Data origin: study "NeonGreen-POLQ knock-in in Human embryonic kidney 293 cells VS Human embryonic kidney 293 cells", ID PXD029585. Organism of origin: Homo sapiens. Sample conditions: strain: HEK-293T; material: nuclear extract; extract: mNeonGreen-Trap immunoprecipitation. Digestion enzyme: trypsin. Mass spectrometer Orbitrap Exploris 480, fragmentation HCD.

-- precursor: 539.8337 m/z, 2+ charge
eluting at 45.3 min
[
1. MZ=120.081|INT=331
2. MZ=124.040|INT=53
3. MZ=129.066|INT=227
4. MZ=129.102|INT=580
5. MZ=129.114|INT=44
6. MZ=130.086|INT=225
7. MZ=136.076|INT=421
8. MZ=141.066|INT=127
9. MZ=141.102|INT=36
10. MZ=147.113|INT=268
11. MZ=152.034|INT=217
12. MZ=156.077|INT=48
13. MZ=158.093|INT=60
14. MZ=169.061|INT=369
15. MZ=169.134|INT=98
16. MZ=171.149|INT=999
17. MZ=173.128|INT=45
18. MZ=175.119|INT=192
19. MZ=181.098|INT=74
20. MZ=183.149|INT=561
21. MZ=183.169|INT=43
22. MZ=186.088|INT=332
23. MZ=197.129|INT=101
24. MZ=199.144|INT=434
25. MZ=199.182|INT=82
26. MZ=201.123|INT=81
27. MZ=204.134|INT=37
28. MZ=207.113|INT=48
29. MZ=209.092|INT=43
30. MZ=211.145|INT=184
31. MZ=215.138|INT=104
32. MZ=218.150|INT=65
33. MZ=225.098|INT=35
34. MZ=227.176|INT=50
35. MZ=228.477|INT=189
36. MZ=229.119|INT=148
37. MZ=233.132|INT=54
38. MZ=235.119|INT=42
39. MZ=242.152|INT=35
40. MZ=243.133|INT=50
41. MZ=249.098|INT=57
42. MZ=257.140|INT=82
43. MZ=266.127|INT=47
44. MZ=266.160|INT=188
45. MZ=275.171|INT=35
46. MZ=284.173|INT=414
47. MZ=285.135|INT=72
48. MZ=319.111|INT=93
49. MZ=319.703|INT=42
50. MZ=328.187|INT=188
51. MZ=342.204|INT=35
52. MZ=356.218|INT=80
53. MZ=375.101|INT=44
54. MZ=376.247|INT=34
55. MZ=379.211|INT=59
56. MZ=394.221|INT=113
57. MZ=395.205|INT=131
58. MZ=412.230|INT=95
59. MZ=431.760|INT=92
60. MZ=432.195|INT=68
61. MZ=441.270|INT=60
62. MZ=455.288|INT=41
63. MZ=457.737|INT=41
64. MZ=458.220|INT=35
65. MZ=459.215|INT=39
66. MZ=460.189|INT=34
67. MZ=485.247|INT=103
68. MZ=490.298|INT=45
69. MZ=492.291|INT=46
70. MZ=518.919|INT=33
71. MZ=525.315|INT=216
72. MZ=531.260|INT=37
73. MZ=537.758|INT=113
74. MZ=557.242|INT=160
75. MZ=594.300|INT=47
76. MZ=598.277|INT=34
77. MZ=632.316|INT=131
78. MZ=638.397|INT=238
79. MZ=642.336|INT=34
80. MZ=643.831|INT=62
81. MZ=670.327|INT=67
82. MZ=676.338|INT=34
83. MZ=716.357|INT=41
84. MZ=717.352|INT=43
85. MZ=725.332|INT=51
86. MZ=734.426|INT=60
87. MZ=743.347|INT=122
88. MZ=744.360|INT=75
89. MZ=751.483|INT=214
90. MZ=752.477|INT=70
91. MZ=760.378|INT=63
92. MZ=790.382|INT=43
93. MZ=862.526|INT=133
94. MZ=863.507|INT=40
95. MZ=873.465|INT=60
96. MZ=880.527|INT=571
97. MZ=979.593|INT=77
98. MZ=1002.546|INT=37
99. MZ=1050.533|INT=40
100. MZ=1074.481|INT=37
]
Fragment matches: 147.113 -> y1 +K | 284.173 -> y2 +H | 412.230 -> y3 +Q | 525.315 -> y4 +L | 638.397 -> y5 +L | 319.703 -> y5²⁺ | 751.483 -> y6 +L | 376.247 -> y6²⁺ | 880.527 -> y7 +E | 979.593 -> y8 +V | 490.298 -> y8²⁺ | 199.144 -> b2 +VV | 328.187 -> b3 +E | 441.270 -> b4 +L | 129.102 -> y1-H2O | 130.086 -> y1-NH3 | 266.160 -> y2-H2O | 394.221 -> y3-H2O | 395.205 -> y3-NH3 | 863.507 -> y7-NH3 | 431.760 -> y7-H2O²⁺ | 171.149 -> a2 | 342.204 -> internal VEL | 356.218 -> internal ELL | 379.211 -> internal LQH | 455.288 -> internal VELL | 492.291 -> internal LLQH
Peptide: VVELLLQHK
Estimated probability: 0.99
Monoisotopic mass: 1077.6546 Da
Mass error: -1.7 ppm
Cleavages seen: 8 of 8
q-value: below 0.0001
From protein: BRCA1-associated RING domain protein 1 (BARD1, Q99728)
Organism: Homo sapiens
Residues whose order the peaks leave open: none